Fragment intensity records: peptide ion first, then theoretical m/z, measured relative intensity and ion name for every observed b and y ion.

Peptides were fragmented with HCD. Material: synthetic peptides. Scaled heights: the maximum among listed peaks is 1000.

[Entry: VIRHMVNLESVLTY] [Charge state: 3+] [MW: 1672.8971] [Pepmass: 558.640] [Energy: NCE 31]
mass/charge|Intensity|Ion
182.081|975|y1
213.160|25|b2
253.664|11|b4²⁺
283.129|684|y2
319.184|64|b5²⁺
368.718|80|b6²⁺
369.261|36|b3
396.213|14|y3
425.739|306|b7²⁺
482.281|316|b8²⁺
506.320|83|b4
546.803|584|b9²⁺
582.313|231|y5
590.319|1000|b10²⁺
637.360|84|b5
639.853|171|b11²⁺
696.395|77|b12²⁺
736.429|90|b6
746.919|42|b13²⁺
850.472|51|b7
963.556|33|b8
1092.598|39|b9
1179.630|46|b10
1278.699|73|b11
1391.783|6|b12
//

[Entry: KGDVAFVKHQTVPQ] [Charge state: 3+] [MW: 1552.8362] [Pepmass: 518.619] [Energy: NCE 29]
mass/charge|Intensity|Ion
147.076|175|y1
186.124|8|b2
236.132|1|b5²⁺
244.129|1000|y2
301.151|32|b3
309.666|1|b6²⁺
343.198|12|y3
400.219|19|b4
419.233|1|y7²⁺
423.248|2|b8²⁺
471.256|24|b5
491.777|6|b9²⁺
542.301|4|y9²⁺
555.806|23|b10²⁺
577.819|5|y10²⁺
606.330|65|b11²⁺
618.325|21|b6
627.354|1|y11²⁺
655.864|258|b12²⁺
704.391|9|b13²⁺
709.363|2|y6
713.378|7|y13²⁺
717.393|26|b7
837.458|3|y7
845.488|6|b8
936.526|1|y8
982.547|3|b9
1083.595|3|y9
1110.605|2|b10
1154.632|1|y10
//

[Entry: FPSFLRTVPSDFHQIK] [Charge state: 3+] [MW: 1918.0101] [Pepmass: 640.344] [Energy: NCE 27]
mass/charge|Intensity|Ion
147.113|140|y1
245.128|201|b2
260.197|48|y2
332.160|36|b3
336.695|20|y5²⁺
374.711|24|b6²⁺
388.255|30|y3
425.235|41|b7²⁺
437.725|15|y7²⁺
474.769|197|b8²⁺
486.251|334|y8²⁺
525.314|33|y4
624.325|39|b11²⁺
664.359|31|y11²⁺
672.383|98|y5
720.902|105|y12²⁺
766.388|41|b13²⁺
787.410|35|y6
794.436|134|y13²⁺
830.418|42|b14²⁺
837.952|1000|y14²⁺
849.462|36|b7
874.442|71|y7
886.478|460|y15²⁺
948.530|109|b8
971.495|384|y8
1247.642|38|b11
//

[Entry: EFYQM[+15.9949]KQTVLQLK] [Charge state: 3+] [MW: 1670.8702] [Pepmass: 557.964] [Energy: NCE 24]
mass/charge|Intensity|Ion
147.113|73|y1
251.173|28|y4²⁺
260.197|106|y2
277.118|128|b2
300.708|62|y5²⁺
351.231|36|y6²⁺
388.255|93|y3
415.261|25|y7²⁺
479.308|167|y8²⁺
486.218|12|b7²⁺
501.340|812|y4
536.742|33|b8²⁺
552.826|536|y9²⁺
600.408|490|y5
616.855|354|y10²⁺
698.387|1000|y11²⁺
701.456|619|y6
715.276|11|b5
771.921|86|y12²⁺
829.514|82|y7
843.371|29|b6
957.609|12|y8
971.429|11|b7
1072.477|7|b8
1104.645|11|y9
//

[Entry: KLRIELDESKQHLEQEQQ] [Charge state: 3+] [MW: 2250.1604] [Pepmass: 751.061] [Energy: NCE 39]
mass/charge|Intensity|Ion
147.076|1000|y1
242.186|123|b2
398.287|94|b3
434.766|77|b7²⁺
640.414|151|b5
739.410|175|b12²⁺
753.498|80|b6
795.952|182|b13²⁺
860.473|147|b14²⁺
868.525|552|b7
997.568|172|b8
1084.600|129|b9
1212.695|96|b10
//

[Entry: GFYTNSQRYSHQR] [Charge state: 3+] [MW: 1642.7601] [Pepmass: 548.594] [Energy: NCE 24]
mass/charge|Intensity|Ion
175.119|19|y1
205.097|109|b2
220.622|9|y3²⁺
368.160|35|b3
423.720|15|y6²⁺
440.236|14|y3
469.208|19|b4
487.749|15|y7²⁺
531.265|69|y8²⁺
588.287|175|y9²⁺
638.811|536|y10²⁺
690.332|11|y5
720.342|1000|y11²⁺
//

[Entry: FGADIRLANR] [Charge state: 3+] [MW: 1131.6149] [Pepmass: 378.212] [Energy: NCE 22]
mass/charge|Intensity|Ion
175.119|7|y1
205.097|60|b2
276.134|16|b3
289.162|2|y2
315.196|6|y5²⁺
330.677|1|b6²⁺
360.199|4|y3
371.738|397|y6²⁺
387.219|1|b7²⁺
391.161|39|b4
429.251|46|y7²⁺
464.770|198|y8²⁺
473.283|9|y4
493.281|1000|y9²⁺
//

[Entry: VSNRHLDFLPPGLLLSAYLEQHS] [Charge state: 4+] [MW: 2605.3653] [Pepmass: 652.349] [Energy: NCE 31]
mass/charge|Intensity|Ion
187.108|32|b2
243.109|261|y2
371.167|81|y3
388.682|36|y6²⁺
411.714|73|b7²⁺
426.231|65|b11³⁺
485.249|96|b8²⁺
500.210|179|y4
541.791|203|b9²⁺
587.333|25|b16³⁺
590.317|210|b10²⁺
594.311|26|b5
613.294|252|y5
667.354|760|b12²⁺
707.395|43|b6
723.896|1000|b13²⁺
776.357|303|y6
780.438|395|b14²⁺
822.422|52|b7
836.980|62|b15²⁺
847.394|229|y7
934.427|443|y8
969.490|81|b8
1047.510|124|y9
1082.574|770|b9
//

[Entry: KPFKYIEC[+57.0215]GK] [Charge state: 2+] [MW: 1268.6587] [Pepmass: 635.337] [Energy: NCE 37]
mass/charge|Intensity|Ion
147.113|244|y1
204.134|547|y2
226.155|330|b2
364.165|972|y3
373.223|518|b3
449.229|131|y7²⁺
493.208|631|y4
501.318|51|b4
522.763|48|y8²⁺
562.284|64|b9²⁺
571.289|384|y9²⁺
606.292|610|y5
664.382|74|b5
769.355|1000|y6
777.466|74|b6
897.450|746|y7
906.508|74|b7
1044.518|480|y8
1123.560|49|b9
1141.571|542|y9
//

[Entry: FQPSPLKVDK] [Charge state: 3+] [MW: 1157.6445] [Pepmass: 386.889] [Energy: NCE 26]
mass/charge|Intensity|Ion
147.113|123|y1
262.140|78|y2
276.134|314|b2
350.224|428|y6²⁺
361.208|113|y3
393.740|157|y7²⁺
442.266|721|y8²⁺
449.263|11|b8²⁺
489.303|127|y4
602.387|79|y5
699.440|1000|y6
786.472|347|y7
//

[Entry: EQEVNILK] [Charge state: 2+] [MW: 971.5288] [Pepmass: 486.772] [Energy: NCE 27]
mass/charge|Intensity|Ion
147.113|346|y1
258.108|102|b2
260.197|509|y2
293.700|4|y5²⁺
358.221|7|y6²⁺
373.281|192|y3
387.151|28|b3
422.250|24|y7²⁺
487.324|1000|y4
586.392|489|y5
600.262|9|b5
713.346|18|b6
715.435|963|y6
843.493|17|y7
//

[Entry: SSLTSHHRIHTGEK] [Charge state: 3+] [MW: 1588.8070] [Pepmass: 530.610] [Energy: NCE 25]
mass/charge|Intensity|Ion
147.113|133|y1
175.071|153|b2
276.155|51|y2
288.155|33|b3
420.738|35|y7²⁺
489.267|132|y8²⁺
557.797|135|y9²⁺
601.313|289|y10²⁺
651.837|1000|y11²⁺
708.379|824|y12²⁺
722.358|288|b13²⁺
751.895|154|y13²⁺
//

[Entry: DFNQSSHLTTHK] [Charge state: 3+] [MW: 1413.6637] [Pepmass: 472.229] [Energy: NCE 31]
mass/charge|Intensity|Ion
147.113|286|y1
263.103|282|b2
284.172|151|y2
368.709|151|y6²⁺
385.219|77|y3
412.225|110|y7²⁺
455.741|303|y8²⁺
486.267|262|y4
519.770|184|y9²⁺
576.791|1000|y10²⁺
599.351|229|y5
736.410|146|y6
823.442|153|y7
910.474|352|y8
1030.459|33|b9
//

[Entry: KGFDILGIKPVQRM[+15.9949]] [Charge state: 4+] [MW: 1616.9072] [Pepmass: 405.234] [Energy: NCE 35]
mass/charge|Intensity|Ion
166.053|40|y1
186.124|43|b2
224.613|3|b4²⁺
275.144|3|y4²⁺
296.509|3|y7³⁺
322.154|34|y2
323.671|160|y5²⁺
333.192|206|b3
353.211|16|y9³⁺
387.718|549|y6²⁺
444.260|28|y7²⁺
448.219|900|b4
450.213|100|y3
472.771|601|y8²⁺
478.271|3|y12³⁺
529.313|206|y9²⁺
535.324|16|b10²⁺
549.281|65|y4
561.303|655|b5
643.368|62|y11²⁺
646.334|1000|y5
731.409|3|b7
774.429|70|y6
944.535|3|y8
//